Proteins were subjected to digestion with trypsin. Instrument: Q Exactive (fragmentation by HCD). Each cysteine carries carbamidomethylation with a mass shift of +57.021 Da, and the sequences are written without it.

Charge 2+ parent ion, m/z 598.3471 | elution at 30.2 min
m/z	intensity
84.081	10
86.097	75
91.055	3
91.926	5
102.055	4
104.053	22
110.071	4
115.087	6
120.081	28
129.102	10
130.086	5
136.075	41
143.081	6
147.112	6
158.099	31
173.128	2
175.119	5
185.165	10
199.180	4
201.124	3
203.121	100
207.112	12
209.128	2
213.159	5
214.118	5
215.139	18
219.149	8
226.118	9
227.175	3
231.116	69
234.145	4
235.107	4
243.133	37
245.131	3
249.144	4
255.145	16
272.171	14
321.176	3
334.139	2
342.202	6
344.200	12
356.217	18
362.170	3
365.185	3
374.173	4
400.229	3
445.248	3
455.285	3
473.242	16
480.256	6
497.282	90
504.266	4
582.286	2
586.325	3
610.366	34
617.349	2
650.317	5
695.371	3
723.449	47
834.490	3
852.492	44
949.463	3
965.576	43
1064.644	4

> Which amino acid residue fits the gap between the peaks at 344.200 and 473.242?
The match is glutamate (E): gap 129.042, residue mass 129.043.

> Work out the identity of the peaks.
imm(L/I) (86.097), imm(E) (102.055), imm(M) (104.053), y1 (175.119), internal VI-CO (185.165), internal LL-CO (199.180), a2 (203.121), internal VI (213.159), internal IE-CO (215.139), internal PQ (226.118), internal LL (227.175), b2 (231.116), internal IE (243.133), y2-NH3 (255.145), y2 (272.171), internal VIE (342.202), b3 (344.200), internal IEL (356.217), y3 (400.229), a4 (445.248), internal VIEL (455.285), b4 (473.242), y4-NH3 (480.256), y4 (497.282), b5 (586.325), y5 (610.366), y6 (723.449), y7 (852.492), y8 (965.576), y9 (1064.644)

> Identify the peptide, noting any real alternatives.
MVIELLPQPR (prob. 99%)